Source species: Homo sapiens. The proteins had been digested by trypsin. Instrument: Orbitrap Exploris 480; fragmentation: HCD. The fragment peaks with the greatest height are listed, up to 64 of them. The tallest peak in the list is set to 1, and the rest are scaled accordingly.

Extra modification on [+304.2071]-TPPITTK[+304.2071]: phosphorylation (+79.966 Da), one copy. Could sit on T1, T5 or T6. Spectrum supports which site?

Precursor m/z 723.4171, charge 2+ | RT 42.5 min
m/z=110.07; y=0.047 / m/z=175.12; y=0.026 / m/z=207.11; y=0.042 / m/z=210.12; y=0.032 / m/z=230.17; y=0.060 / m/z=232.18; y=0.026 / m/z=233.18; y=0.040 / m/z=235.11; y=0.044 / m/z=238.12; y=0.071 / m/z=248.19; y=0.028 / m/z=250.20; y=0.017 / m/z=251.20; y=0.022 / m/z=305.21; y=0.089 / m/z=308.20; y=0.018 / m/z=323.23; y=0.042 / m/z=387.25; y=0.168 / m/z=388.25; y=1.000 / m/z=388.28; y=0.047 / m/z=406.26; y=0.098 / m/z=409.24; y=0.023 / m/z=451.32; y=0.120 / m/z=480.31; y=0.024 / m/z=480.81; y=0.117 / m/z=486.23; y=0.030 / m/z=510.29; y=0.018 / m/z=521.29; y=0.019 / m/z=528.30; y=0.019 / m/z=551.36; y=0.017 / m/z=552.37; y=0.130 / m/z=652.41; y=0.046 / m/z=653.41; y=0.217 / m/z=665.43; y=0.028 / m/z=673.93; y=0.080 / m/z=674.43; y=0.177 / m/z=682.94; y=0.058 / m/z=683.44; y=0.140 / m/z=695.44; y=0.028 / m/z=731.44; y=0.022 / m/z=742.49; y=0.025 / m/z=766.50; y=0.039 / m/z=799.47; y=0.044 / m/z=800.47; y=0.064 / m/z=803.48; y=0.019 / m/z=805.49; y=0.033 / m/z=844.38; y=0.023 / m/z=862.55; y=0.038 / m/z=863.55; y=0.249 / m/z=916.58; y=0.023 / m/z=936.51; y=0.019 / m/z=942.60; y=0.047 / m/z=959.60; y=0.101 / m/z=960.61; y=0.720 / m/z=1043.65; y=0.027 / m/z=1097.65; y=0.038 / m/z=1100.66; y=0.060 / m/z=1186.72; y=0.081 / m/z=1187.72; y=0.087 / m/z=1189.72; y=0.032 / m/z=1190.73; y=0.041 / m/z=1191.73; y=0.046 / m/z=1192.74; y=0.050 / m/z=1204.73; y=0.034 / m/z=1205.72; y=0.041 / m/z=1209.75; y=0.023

With the modification on T1 there is a fit to y3 at 653.41, y5 at 863.55 and y6 at 960.61; with it on T5 there is not. ion(s): y3 at 653.41, y5 at 863.55 and y6 at 960.61 | fits: T1 | does not fit: T6. T1 is the site: [+304.2071]-T[+79.9663]PPITTK[+304.2071].

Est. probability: 99%
Fragment annotation:
305.21 → cleaved tag
308.20 → int(PPI)
409.24 → int(PPIT)
451.32 → y1
480.81 → y6 2+
486.23 → b1
510.29 → int(PPITT)
552.37 → y2
653.41 → y3
674.43 → precursor-H3PO4 2+
695.44 → b4-H3PO4
766.50 → y4
863.55 → y5
942.60 → y6-H2O
960.61 → y6